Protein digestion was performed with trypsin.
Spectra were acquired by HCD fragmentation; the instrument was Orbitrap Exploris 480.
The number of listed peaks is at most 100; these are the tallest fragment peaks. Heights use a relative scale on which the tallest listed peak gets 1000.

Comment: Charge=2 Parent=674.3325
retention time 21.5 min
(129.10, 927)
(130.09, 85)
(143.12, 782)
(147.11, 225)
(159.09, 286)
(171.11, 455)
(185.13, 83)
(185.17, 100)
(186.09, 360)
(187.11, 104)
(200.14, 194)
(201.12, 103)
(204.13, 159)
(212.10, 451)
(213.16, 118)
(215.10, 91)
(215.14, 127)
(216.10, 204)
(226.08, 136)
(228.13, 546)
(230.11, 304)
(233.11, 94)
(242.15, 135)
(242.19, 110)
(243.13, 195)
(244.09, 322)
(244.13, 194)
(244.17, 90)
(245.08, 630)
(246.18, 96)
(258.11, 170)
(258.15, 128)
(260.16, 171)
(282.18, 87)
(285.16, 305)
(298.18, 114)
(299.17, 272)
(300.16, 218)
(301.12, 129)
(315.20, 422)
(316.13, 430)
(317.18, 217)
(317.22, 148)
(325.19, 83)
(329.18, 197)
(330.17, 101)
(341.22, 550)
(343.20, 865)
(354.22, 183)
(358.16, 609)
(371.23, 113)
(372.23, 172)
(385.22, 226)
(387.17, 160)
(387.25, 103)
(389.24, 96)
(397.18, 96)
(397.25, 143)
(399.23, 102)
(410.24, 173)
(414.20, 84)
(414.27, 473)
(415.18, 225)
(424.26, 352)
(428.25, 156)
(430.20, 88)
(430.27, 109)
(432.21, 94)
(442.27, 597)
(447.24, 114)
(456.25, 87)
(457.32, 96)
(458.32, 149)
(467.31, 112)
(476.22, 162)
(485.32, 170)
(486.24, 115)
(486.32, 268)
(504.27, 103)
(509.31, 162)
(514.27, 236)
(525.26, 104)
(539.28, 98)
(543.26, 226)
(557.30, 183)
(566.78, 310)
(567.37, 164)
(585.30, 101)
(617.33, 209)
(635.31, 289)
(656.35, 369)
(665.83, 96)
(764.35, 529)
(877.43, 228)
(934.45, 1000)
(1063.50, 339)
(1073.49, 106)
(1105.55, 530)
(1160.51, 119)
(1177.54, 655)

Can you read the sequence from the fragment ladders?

For precursor m/z 674.3325 and charge 2+: neutral mass 1346.650 Da.

y-ion ladder, read starting at the C-terminus, from H2O plus a proton (19.018):
y1 147.11: +128.09 = K
y3 389.24: +242.13 = perhaps E + L/I, or K + N (order unknown)
y4 504.27: +115.03 = D
y5 635.31: +131.04 = M
y6 764.35: +129.04 = E
y7 877.43: +113.08 = L/I
y8 934.45: +57.02 = G
y9 1063.50: +129.05 = E
y10 1177.54: +114.04 = N
Last y ion to whole peptide (MH+): 170.12 = perhaps A + V, or G + L/I (order unknown)

The b ions, taken from the N-terminus, build up from a proton (1.007):
b2 171.11: +170.10 = perhaps A + V, or G + L/I (order unknown)
b3 285.16: +114.05 = N
b4 414.20: +129.04 = E

Together the steps give <170.10>NEGLEMD<242.13>K, with each open stretch written as its mass. I and L are not distinguished.

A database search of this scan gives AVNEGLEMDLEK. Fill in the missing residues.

170.10: AV, 170.106 by calculation
242.13: LE, 242.127 by calculation
The whole peptide comes to 1346.639 Da, against 1346.650 measured.

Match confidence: 90%
Assigned peaks: 129.10: y1-H2O | 130.09: y1-NH3 | 143.12: a2 | 147.11: y1 | 171.11: b2 | 258.15: y2-H2O | 285.16: b3 | 300.16: EGL internal | 301.12: NEG internal | 358.16: DLE internal | 371.23: y3-H2O | 389.24: y3 | 397.18: b4-NH3 | 414.20: b4 | 504.27: y4 | 635.31: y5 | 764.35: y6 | 877.43: y7 | 934.45: y8 | 1063.50: y9 | 1160.51: y10-NH3 | 1177.54: y10